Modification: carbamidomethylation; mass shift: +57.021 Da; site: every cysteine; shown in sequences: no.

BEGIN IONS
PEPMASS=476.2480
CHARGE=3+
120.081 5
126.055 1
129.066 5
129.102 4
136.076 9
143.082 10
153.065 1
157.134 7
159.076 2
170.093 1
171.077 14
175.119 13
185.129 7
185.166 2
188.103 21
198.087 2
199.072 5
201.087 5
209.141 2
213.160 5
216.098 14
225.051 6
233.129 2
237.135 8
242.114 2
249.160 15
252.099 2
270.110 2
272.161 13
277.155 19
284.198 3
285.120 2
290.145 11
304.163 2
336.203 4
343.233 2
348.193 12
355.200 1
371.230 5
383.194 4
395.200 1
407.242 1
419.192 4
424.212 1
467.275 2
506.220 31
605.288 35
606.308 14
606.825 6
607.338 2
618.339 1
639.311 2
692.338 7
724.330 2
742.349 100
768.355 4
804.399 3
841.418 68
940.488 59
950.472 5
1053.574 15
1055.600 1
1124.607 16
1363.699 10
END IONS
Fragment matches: 157.134 internal AI-CO, 159.076 internal SA, 175.119 y(1)+, 185.129 internal AI, 185.166 internal IV-CO, 188.103 a(2)+, 198.087 b(2)-H2O+, 199.072 b(2)-NH3+, 209.141 internal VH-CO, 213.160 internal IV, 216.098 b(2)+, 237.135 internal VH, 272.161 internal SAI, 284.198 internal AIV, 285.120 b(3)-H2O+, 290.145 y(2)+, 336.203 internal VVH, 371.230 internal SAIV, 419.192 y(3)+, 506.220 y(4)+, 605.288 y(5)+, 724.330 y(6)-H2O+, 742.349 y(6)+, 841.418 y(7)+, 940.488 y(8)+, 1053.574 y(9)+, 1124.607 y(10)+
Suggested sequence: NTSAIVVHVSEDR (0.99)
Chemical formula: C59H99N19O22
Calculated monoisotopic mass: 1425.7212 Da
Intensity explained: 71%
Bonds covered: 11 of 12
Protein match: Zinc phosphodiesterase ELAC protein 2 (LOC113492130, A0A7E5VAF5)
Location: 589-601

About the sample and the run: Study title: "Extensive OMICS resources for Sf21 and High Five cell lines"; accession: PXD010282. Species in the dataset: Spodoptera frugiperda and Trichoplusia ni. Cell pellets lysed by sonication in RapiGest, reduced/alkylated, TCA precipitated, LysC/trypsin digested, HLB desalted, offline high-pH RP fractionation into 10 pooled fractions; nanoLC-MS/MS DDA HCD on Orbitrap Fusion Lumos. The sample: strain: High Five; material: cells; extract: tryptic peptides, high pH reversed-phase prefractionated; method: MaxQuant Andromeda peak list, HCD FTMS. Enzyme used for proteolysis: trypsin. These are deconvoluted peaks, so an ion of higher charge, the precursor included, can appear at its 1+ m/z.